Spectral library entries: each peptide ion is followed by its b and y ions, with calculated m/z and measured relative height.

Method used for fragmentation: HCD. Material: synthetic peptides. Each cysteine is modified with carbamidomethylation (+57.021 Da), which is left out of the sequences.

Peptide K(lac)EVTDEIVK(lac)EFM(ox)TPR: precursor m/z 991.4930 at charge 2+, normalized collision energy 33
175.119: 6.6 "y1", 272.172: 23.4 "y2", 330.166: 100.0 "b2", 373.219: 14.1 "y3",
429.234: 67.0 "b3", 520.255: 9.2 "y4", 530.282: 11.9 "b4", 645.309: 10.7 "b5",
667.323: 26.5 "y5", 774.352: 14.1 "b6", 796.366: 34.9 "y6", 887.436: 10.4 "b7",
986.504: 2.1 "b8", 996.482: 52.3 "y7", 1095.550: 58.3 "y8", 1208.634: 24.8 "y9",
1315.663: 1.2 "b10", 1337.677: 16.9 "y10", 1452.704: 20.6 "y11", 1553.752: 31.6 "y12",
1652.820: 16.3 "y13", 1781.863: 2.4 "y14"

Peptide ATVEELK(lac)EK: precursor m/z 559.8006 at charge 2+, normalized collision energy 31
147.113: 44.5 "y1", 173.092: 51.2 "b2", 272.160: 32.3 "b3", 276.155: 16.7 "y2",
295.181: 4.1 "y4²⁺", 401.203: 11.1 "b4", 424.224: 0.6 "y6²⁺", 473.758: 9.1 "y7²⁺",
476.271: 36.6 "y3", 524.282: 5.8 "y8²⁺", 530.246: 13.3 "b5", 589.356: 45.1 "y4",
718.398: 64.7 "y5", 843.446: 1.1 "b7", 847.441: 100.0 "y6", 946.509: 61.3 "y7",
1047.557: 0.3 "y8"

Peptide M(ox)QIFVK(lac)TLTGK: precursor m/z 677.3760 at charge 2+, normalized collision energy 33
147.113: 8.1 "y1", 204.134: 19.3 "y2", 276.101: 68.1 "b2", 305.182: 30.6 "y3",
389.185: 56.5 "b3", 409.753: 1.1 "y7²⁺", 418.266: 17.4 "y4", 483.287: 2.9 "y8²⁺",
519.314: 34.1 "y5", 536.254: 5.4 "b4", 635.322: 2.9 "b5", 719.430: 47.5 "y6",
818.498: 40.5 "y7", 835.438: 1.2 "b6", 936.486: 1.4 "b7", 965.567: 100.0 "y8",
1078.651: 48.1 "y9", 1206.709: 4.6 "y10"

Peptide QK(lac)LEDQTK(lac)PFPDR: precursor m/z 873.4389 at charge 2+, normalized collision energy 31
175.119: 32.4 "y1", 290.146: 2.9 "y2", 329.182: 42.5 "b2", 387.199: 48.7 "y3",
442.266: 9.9 "b3", 458.225: 0.5 "b7²⁺", 534.267: 5.0 "y4", 558.283: 2.9 "b8²⁺",
571.309: 6.1 "b4", 631.320: 100.0 "y5", 686.336: 4.1 "b5", 809.410: 2.1 "y12²⁺",
814.394: 2.2 "b6", 831.436: 22.4 "y6", 915.442: 2.6 "b7", 932.484: 19.4 "y7",
1060.542: 18.7 "y8", 1115.558: 1.1 "b8", 1175.569: 20.6 "y9", 1304.612: 31.6 "y10",
1359.679: 0.2 "b10", 1417.696: 31.9 "y11", 1571.759: 0.1 "b12"

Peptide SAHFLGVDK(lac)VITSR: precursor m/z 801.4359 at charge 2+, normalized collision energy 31
159.076: 3.8 "b2", 175.119: 15.0 "y1", 262.151: 6.3 "y2", 296.135: 100.0 "b3",
363.199: 8.0 "y3", 414.206: 5.5 "b8²⁺", 443.204: 61.5 "b4", 476.283: 14.3 "y4",
514.264: 1.3 "b9²⁺", 523.796: 1.9 "y9²⁺", 556.288: 24.9 "b5", 563.798: 0.9 "b10²⁺",
575.351: 4.9 "y5", 580.338: 0.2 "y10²⁺", 613.309: 9.1 "b6", 653.872: 0.9 "y11²⁺",
712.378: 6.7 "b7", 714.380: 2.7 "b13²⁺", 722.401: 37.5 "y12²⁺", 757.920: 0.8 "y13²⁺",
775.467: 45.3 "y6", 827.405: 3.5 "b8", 890.494: 17.5 "y7", 989.563: 10.2 "y8",
1027.521: 2.0 "b9", 1046.584: 69.3 "y9", 1126.589: 3.7 "b10", 1159.668: 59.8 "y10",
1306.737: 46.2 "y11", 1443.795: 1.9 "y12"

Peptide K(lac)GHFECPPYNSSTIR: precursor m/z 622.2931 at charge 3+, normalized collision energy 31
175.119: 100.0 "y1", 258.145: 7.0 "b2", 288.203: 6.7 "y2", 336.161: 5.9 "b5²⁺",
339.182: 3.4 "y6²⁺", 395.204: 22.3 "b3", 469.241: 21.1 "y8²⁺", 476.283: 22.6 "y4",
517.767: 37.0 "y9²⁺", 542.272: 20.0 "b4", 563.315: 34.1 "y5", 597.782: 4.9 "y10²⁺",
662.304: 0.7 "y11²⁺", 671.315: 12.0 "b5", 677.358: 95.5 "y6", 738.814: 2.5 "b12²⁺",
840.421: 46.5 "y7", 937.474: 72.2 "y8", 1025.451: 1.8 "b8", 1034.526: 12.0 "y9"

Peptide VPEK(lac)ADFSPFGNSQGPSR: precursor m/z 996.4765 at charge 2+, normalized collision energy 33
175.119: 10.3 "y1", 197.128: 14.5 "b2", 262.151: 7.9 "y2", 326.171: 14.6 "b3",
416.225: 21.4 "y4", 475.228: 4.6 "y9²⁺", 526.287: 24.0 "b4", 544.284: 6.4 "y5",
597.324: 11.7 "b5", 631.316: 12.5 "y6", 712.351: 55.2 "b6", 745.359: 8.1 "y7",
802.380: 18.7 "y8", 946.452: 4.3 "b8", 946.942: 5.6 "y17²⁺", 949.449: 11.7 "y9",
1046.501: 100.0 "y10", 1133.533: 52.5 "y11", 1280.602: 29.2 "y12", 1395.629: 24.1 "y13",
1466.666: 25.0 "y14"

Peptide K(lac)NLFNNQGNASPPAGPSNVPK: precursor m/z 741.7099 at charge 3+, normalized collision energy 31
147.113: 8.2 "y1", 244.166: 29.2 "y2", 315.166: 26.7 "b2", 343.234: 2.0 "y3",
345.184: 0.3 "b5²⁺", 385.214: 1.4 "y8²⁺", 402.206: 6.9 "b6²⁺", 428.250: 28.9 "b3",
433.740: 13.8 "y9²⁺", 457.277: 1.6 "y4", 466.235: 3.3 "b7²⁺", 482.267: 100.0 "y10²⁺",
494.746: 3.2 "b8²⁺", 525.783: 0.9 "y11²⁺", 551.767: 3.1 "b9²⁺", 575.319: 6.7 "b4",
587.286: 22.6 "b10²⁺", 689.362: 14.0 "b5", 698.383: 6.9 "y7", 763.373: 1.2 "b14²⁺",
769.420: 9.4 "y8", 803.405: 3.7 "b6", 866.473: 34.4 "y9", 931.463: 2.9 "b7",
963.526: 73.9 "y10", 988.485: 1.2 "b8", 990.482: 4.3 "b19²⁺", 1050.558: 10.2 "y11",
1121.595: 2.4 "y12", 1173.565: 3.3 "b10", 1235.638: 0.9 "y13", 1260.597: 4.4 "b11",
1292.659: 0.3 "y14"